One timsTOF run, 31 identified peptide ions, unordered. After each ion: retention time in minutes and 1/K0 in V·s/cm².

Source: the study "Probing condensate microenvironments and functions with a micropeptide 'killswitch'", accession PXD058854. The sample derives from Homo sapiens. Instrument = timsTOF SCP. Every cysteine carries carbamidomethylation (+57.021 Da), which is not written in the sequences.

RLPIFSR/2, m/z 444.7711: 28.1 min, 1/K0 0.798
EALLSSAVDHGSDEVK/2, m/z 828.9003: 27.1 min, 1/K0 1.115
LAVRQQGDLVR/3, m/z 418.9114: 18.7 min, 1/K0 0.738
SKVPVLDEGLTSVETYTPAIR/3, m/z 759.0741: 46.2 min, 1/K0 0.940
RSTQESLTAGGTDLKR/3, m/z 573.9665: 15.7 min, 1/K0 0.917
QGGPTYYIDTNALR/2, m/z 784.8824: 36.1 min, 1/K0 1.030
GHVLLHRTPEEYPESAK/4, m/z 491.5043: 16.3 min, 1/K0 0.856
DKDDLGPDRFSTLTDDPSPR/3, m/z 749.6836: 31.3 min, 1/K0 0.931
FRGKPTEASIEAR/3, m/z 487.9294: 14.3 min, 1/K0 0.856
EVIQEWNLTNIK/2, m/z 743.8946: 42.0 min, 1/K0 1.018
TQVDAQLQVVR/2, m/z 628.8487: 27.2 min, 1/K0 0.939
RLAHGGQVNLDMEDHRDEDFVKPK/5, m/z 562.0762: 23.5 min, 1/K0 0.853
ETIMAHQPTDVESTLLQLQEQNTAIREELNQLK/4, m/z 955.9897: 55.7 min, 1/K0 1.081
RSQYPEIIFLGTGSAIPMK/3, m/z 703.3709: 49.0 min, 1/K0 1.001
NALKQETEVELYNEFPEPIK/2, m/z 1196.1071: 42.4 min, 1/K0 1.297
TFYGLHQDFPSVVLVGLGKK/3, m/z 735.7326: 48.0 min, 1/K0 1.004
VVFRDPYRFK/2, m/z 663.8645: 26.9 min, 1/K0 0.979
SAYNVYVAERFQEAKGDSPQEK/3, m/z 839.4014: 29.4 min, 1/K0 1.023
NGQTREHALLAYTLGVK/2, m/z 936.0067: 33.6 min, 1/K0 1.177
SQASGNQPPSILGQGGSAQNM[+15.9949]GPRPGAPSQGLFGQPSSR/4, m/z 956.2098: 36.6 min, 1/K0 1.043
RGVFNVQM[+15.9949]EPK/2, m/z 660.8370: 27.5 min, 1/K0 0.979
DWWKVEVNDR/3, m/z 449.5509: 35.6 min, 1/K0 0.776
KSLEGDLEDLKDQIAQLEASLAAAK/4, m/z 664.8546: 62.2 min, 1/K0 0.909
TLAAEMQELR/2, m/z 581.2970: 32.7 min, 1/K0 0.893
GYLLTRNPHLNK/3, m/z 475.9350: 20.4 min, 1/K0 0.753
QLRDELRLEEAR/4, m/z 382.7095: 24.4 min, 1/K0 0.730
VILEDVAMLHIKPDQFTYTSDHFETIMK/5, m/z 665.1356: 51.5 min, 1/K0 0.948
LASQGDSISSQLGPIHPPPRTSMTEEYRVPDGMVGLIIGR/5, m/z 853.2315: 49.5 min, 1/K0 1.035
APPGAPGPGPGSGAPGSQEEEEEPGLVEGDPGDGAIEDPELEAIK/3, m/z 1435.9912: 43.3 min, 1/K0 1.208
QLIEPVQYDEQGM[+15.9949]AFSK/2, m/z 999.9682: 35.6 min, 1/K0 1.169
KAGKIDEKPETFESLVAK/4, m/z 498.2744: 27.7 min, 1/K0 0.845